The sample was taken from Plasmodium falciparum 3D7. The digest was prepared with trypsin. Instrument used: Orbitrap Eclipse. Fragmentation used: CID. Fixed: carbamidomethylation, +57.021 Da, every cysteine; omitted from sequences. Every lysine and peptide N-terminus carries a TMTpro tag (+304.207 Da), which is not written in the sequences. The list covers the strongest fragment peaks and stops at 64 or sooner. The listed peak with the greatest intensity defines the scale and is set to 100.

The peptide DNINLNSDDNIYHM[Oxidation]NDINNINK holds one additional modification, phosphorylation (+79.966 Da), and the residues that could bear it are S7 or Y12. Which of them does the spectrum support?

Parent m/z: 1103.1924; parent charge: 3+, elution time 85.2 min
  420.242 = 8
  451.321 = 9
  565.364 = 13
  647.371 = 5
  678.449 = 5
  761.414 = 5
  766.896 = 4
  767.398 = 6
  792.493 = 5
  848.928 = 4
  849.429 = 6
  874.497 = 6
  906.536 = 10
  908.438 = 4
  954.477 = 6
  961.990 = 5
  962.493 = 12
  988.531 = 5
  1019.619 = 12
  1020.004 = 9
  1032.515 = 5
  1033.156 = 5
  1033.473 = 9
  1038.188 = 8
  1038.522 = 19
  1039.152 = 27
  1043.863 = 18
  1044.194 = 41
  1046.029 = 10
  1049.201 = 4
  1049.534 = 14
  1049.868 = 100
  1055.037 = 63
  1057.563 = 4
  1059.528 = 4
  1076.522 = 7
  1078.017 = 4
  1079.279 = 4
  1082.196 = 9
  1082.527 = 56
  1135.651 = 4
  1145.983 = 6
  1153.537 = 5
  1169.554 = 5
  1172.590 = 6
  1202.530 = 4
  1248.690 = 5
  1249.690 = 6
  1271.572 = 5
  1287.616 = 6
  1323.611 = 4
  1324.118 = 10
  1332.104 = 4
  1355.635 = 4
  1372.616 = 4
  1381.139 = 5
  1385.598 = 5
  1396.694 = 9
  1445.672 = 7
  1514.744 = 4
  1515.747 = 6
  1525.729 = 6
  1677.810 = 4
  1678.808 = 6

So it is S7: DNINLNS[Phospho]DDNIYHM[Oxidation]NDINNINK. Looking at y13²⁺ at 961.990 and b9 at 1385.598, the match is with S7, not with Y12.

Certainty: 0.99
Ions assigned:
420.242 b1
451.321 y1
565.364 y2
647.371 b3
678.449 y3
761.414 b4
766.896 y10²⁺
767.398 y10²⁺ iso1
792.493 y4
874.497 b5
906.536 y5
961.990 y13²⁺
1019.619 y6
1057.563 b7-H3PO4
1172.590 b8-H3PO4
1248.690 y8
1249.690 y8 iso1
1287.616 b9-H3PO4
1385.598 b9
1514.744 b11-H3PO4
1515.747 y10-NH3
1677.810 b12-H3PO4
1678.808 y11-NH3